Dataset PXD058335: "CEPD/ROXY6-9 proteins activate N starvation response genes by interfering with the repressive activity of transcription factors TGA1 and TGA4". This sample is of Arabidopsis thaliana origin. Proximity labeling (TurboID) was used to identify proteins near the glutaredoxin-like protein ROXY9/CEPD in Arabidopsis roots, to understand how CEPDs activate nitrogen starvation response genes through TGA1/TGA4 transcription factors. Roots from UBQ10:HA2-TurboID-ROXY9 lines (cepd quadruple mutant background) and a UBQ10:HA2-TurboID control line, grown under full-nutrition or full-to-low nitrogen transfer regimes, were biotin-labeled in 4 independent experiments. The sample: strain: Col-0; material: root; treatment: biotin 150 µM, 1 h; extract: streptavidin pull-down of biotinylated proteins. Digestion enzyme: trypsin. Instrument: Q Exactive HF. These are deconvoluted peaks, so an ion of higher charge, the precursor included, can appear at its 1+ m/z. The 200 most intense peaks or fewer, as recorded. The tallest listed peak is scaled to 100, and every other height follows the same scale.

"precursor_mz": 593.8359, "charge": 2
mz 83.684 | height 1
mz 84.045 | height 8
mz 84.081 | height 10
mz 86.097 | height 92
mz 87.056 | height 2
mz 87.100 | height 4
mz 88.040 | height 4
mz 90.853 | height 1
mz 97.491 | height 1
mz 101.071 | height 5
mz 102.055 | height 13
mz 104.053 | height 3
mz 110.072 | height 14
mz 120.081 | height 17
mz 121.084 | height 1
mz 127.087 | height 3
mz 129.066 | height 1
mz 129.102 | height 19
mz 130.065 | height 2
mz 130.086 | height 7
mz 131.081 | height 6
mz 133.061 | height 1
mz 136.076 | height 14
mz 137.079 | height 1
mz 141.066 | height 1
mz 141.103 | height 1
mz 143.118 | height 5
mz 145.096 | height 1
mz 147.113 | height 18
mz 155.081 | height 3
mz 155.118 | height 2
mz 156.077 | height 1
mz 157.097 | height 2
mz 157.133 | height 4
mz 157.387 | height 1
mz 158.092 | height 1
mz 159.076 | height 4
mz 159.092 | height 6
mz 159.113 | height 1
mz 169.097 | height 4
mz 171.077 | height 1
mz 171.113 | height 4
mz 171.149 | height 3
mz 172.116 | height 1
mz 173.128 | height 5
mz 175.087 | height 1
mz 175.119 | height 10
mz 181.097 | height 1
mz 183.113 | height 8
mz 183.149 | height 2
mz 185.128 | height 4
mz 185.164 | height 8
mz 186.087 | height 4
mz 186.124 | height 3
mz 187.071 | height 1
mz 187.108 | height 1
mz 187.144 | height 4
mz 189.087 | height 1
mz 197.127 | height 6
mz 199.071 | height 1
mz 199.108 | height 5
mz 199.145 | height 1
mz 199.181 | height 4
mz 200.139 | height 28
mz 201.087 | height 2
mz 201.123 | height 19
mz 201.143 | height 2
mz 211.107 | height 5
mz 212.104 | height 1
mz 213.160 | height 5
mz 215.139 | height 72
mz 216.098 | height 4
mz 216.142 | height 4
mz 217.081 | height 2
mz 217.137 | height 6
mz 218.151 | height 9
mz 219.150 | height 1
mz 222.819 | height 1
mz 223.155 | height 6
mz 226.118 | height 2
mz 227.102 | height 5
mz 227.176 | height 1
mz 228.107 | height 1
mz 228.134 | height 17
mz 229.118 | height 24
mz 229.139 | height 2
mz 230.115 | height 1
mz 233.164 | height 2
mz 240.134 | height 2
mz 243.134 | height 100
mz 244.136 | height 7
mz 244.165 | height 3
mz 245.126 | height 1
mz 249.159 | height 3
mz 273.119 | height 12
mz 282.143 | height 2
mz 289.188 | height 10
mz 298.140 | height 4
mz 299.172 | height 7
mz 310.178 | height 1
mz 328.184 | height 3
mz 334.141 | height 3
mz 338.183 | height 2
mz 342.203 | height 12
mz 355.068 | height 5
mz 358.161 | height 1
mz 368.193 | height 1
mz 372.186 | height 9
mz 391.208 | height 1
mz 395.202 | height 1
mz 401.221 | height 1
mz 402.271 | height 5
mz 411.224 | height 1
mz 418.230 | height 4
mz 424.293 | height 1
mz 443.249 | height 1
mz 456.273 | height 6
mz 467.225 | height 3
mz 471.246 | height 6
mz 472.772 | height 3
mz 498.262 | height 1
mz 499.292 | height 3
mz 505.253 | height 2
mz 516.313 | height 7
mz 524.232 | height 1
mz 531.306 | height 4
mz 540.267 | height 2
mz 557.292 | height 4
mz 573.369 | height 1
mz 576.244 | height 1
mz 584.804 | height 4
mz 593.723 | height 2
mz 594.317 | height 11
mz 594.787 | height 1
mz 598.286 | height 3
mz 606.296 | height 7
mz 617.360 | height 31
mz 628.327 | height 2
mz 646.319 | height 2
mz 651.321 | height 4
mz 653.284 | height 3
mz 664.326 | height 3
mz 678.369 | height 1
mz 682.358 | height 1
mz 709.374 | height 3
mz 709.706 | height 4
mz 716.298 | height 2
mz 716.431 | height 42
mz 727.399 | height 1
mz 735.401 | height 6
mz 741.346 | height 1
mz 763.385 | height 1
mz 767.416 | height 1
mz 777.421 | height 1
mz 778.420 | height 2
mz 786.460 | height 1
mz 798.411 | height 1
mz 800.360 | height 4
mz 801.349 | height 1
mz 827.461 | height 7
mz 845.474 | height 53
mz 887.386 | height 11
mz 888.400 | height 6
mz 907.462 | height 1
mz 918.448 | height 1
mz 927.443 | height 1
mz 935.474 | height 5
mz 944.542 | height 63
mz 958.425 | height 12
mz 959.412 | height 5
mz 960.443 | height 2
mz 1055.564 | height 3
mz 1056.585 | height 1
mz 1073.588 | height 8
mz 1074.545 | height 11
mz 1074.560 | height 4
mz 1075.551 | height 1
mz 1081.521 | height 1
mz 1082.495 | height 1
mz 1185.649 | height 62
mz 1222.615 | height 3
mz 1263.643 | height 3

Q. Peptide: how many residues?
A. Residues: 11.

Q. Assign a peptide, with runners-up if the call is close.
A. LEVEVTNLAAK
Match probability: 99%

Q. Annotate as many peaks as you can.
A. 84.045 is immonium E-H2O; 84.081 is immonium K-NH3; 86.097 is immonium L/I; 87.056 is immonium N; 87.100 is immonium L/I iso1; 102.055 is immonium E; 129.102 is y1-H2O; 130.086 is y1-NH3; 147.113 is y1; 157.133 is internal LA-CO; 185.128 is internal LA; 200.139 is y2-H2O; 201.123 is y2-NH3; 201.143 is y2-H2O iso1; 211.107 is internal EV-H2O; 215.139 is a2; 216.098 is internal TN; 216.142 is a2 iso1; 218.151 is y2; 228.134 is internal NL; 229.118 is internal EV; 229.139 is internal NL iso1; 243.134 is b2; 244.136 is b2 iso1; 289.188 is y3; 299.172 is internal NLA; 342.203 is b3; 358.161 is internal EVE; 402.271 is y4; 443.249 is a4; 471.246 is b4; 472.772 is y9++; 499.292 is y5-NH3; 516.313 is y5; 617.360 is y6; 716.431 is y7; 827.461 is y8-H2O; 845.474 is y8; 944.542 is y9; 1055.564 is y10-H2O; 1073.588 is y10

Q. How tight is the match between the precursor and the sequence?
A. Calculated m/z: 593.8375; error: -2.7 ppm.

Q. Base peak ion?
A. That's b2 at m/z 243.134, in other words the first 2 residues (LE), charge 1+.

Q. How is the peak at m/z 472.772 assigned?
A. Identity of m/z 472.772: y9++ - the last 9 residues (VEVTNLAAK), charge 2+.